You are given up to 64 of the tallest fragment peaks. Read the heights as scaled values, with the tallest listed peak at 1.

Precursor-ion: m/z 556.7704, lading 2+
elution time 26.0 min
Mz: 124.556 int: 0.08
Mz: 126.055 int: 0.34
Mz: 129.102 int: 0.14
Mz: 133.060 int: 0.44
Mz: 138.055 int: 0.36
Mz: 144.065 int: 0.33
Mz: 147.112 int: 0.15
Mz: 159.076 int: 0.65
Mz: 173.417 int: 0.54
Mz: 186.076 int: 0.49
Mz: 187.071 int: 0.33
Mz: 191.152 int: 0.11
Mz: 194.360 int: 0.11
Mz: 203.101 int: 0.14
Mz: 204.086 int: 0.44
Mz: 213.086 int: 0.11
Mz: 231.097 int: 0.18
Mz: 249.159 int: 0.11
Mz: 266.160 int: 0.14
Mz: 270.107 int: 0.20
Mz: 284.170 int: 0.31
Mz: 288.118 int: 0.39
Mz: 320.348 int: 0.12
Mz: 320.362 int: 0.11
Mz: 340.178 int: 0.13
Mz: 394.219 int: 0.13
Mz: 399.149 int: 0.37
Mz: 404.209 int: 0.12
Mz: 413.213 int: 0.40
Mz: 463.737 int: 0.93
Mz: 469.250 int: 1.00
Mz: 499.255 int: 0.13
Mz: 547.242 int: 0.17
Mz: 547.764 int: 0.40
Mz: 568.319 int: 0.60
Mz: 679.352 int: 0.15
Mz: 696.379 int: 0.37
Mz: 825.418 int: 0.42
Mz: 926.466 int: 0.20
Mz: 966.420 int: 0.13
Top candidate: DATEQVGQHK
Conf.: confident
Modifications: none | Formula: C45H73N15O18 | Calculated monoisotopic mass: 1111.5258 Da | Matched intensity: 69% | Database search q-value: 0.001 | Source protein: Apoptosis inhibitor 5 (API5, Q9BZZ5) | Position in protein: 16-25 | Organism: Homo sapiens | Neutral mass: 1111.526 Da | Order not shown by the fragments: G7-Q8
Assignments: y1 (147.112); y2 (284.170); y4 (469.250); y5 (568.319); y6 (696.379); y7 (825.418); y7^2+ (413.213); y8 (926.466); y8^2+ (463.737); y9^2+ (499.255); b2 (187.071); b3 (288.118); b9 (966.420); y1-H2O (129.102); y2-H2O (266.160); y3-H2O (394.219); y6-NH3 (679.352); y6-NH3^2+ (340.178); y7-H2O^2+ (404.209); b3-H2O (270.107); b4-H2O (399.149); a2 (159.076); precursor-H2O^2+ (547.764); int. TE-CO (203.101); int. TE-H2O (213.086); int. TE (231.097)

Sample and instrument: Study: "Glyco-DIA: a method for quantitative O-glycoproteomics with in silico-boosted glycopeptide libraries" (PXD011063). This sample is of Homo sapiens origin. Experimental condition: material: serum; depletion: top 12 abundant proteins depleted; extract: Jacalin lectin enrichment (T/Tn glycopeptides), high-pH fractionated. Digested with trypsin. Fragment spectra were generated by HCD and measured on Orbitrap Fusion.